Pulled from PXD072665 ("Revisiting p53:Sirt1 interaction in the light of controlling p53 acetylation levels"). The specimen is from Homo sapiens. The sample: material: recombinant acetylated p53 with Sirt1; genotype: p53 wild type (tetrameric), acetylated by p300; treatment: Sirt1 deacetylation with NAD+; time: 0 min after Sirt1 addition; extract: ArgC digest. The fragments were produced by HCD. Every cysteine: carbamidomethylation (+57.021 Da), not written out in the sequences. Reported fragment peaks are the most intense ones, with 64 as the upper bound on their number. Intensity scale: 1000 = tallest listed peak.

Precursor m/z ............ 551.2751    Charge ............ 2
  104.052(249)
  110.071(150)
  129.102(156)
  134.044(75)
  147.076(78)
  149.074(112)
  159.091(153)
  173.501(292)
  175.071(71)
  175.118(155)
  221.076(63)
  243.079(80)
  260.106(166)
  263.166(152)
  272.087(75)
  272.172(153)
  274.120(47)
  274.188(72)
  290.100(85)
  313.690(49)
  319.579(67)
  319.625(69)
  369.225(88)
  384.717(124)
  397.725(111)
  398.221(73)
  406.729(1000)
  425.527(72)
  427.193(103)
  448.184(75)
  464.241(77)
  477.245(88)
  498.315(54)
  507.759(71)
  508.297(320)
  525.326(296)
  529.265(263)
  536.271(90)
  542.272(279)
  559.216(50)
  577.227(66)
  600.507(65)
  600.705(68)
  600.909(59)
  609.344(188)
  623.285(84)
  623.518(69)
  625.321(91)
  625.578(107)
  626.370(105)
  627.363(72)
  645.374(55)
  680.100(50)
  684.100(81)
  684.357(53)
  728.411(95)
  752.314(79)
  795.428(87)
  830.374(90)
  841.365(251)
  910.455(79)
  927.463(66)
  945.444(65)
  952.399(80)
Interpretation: SSDWTPRPR [confident]
Precursor mass error: -0.6 ppm; Matched intensity: 49%; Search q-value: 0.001; Protein match: NAD-dependent protein deacetylase sirtuin-1 (SIRT1, Q96EB6); Position in protein: 173-181; Specificity: one end was not made by the enzyme
Peak identities: 406.73 (y6^2), 508.30 (y4-NH3), 525.33 (y4), 542.27 (precursor-H2O^2), 609.34 (y5-NH3), 175.12 (y1), 159.09 (immonium W), 272.17 (y2), 263.17 (y4^2), 397.73 (y6-H2O^2), 626.37 (y5), 830.37 (b7), 795.43 (y6-NH3), 290.10 (b3), 910.46 (y7-NH3), 147.08 (a2), 464.24 (y7^2), 272.09 (b3-H2O), 398.22 (y6-NH3^2), 507.76 (y8^2), 175.07 (b2), 577.23 (b5), 559.22 (b5-H2O), 313.69 (y5^2)